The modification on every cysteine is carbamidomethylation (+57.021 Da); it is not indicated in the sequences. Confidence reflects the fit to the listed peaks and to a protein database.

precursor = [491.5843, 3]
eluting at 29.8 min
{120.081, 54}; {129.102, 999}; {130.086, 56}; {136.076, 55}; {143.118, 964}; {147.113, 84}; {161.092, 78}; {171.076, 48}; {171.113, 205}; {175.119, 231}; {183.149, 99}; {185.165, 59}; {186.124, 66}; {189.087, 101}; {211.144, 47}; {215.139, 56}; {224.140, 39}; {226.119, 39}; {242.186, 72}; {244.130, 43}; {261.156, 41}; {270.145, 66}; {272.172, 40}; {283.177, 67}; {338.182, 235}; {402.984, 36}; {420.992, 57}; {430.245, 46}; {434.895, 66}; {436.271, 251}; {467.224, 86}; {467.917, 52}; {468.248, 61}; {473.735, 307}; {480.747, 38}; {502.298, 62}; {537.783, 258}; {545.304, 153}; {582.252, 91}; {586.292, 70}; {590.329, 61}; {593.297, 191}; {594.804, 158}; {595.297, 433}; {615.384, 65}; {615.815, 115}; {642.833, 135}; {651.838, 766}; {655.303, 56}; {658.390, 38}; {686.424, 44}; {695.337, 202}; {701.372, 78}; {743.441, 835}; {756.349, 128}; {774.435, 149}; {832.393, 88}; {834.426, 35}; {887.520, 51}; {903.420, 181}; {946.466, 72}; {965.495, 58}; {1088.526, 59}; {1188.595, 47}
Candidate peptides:
1. TSVPGKFTYTSER (confidence 90%)
Modifications: none; Error: +0.2 ppm; Cleavages seen: 7 of 12; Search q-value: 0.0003; Source protein: Zgc:153704 (A0A8P4GUE9); Observed mass: 1471.731 Da; Residues whose order the peaks leave open: T1-S2, G5-K6, Y9-E12
Labelled peaks: 175.119 [y1], 655.303 [y5], 756.349 [y6], 903.420 [y7], 1088.526 [y9], 593.297 [y10 2+], 642.833 [y11 2+], 189.087 [b2], 171.076 [b2-H2O], 270.145 [b3-H2O], 161.092 [a2], 120.081 [Imm-F], 136.076 [Imm-Y]

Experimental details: Sample: Dicentrarchus labrax. Sample details: material: blood serum. Proteins were digested with trypsin. Run on Orbitrap Exploris 480.